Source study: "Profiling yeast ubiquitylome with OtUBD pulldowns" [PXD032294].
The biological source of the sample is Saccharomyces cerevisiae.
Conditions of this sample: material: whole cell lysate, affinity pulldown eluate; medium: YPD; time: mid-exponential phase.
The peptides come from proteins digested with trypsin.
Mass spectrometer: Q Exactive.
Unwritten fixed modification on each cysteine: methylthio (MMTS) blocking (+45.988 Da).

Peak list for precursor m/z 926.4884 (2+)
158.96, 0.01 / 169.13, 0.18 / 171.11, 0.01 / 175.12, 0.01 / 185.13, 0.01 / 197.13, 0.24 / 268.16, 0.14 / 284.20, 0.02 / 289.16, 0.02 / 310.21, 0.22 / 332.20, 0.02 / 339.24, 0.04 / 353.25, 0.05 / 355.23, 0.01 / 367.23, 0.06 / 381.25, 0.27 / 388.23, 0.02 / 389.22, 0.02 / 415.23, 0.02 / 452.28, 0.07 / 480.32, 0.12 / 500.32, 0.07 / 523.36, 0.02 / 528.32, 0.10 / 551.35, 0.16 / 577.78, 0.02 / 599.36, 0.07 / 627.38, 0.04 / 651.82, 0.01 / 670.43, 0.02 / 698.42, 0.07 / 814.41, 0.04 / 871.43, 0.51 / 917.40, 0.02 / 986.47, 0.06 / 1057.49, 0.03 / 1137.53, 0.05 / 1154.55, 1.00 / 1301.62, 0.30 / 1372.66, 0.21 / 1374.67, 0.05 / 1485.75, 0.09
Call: VAPVLAFPADGPNNTVGGR (0.99)
Theoretical neutral mass: 1850.9639 Da
Assigned peaks: {"175.12": "y1", "289.16": "y3", "388.23": "y4", "814.41": "y8", "871.43": "y9", "986.47": "y10", "1154.55": "y12", "577.78": "y12++", "1301.62": "y13", "1372.66": "y14", "1485.75": "y15", "171.11": "b2", "268.16": "b3", "367.23": "b4", "480.32": "b5", "551.35": "b6", "698.42": "b7", "1137.53": "y12-NH3", "339.24": "a4", "523.36": "a6", "670.43": "a7", "169.13": "int PV-CO", "185.13": "int LA", "197.13": "int PV", "284.20": "int VLA", "310.21": "int PVL", "332.20": "int LAF", "381.25": "int APVL", "528.32": "int PVLAF"}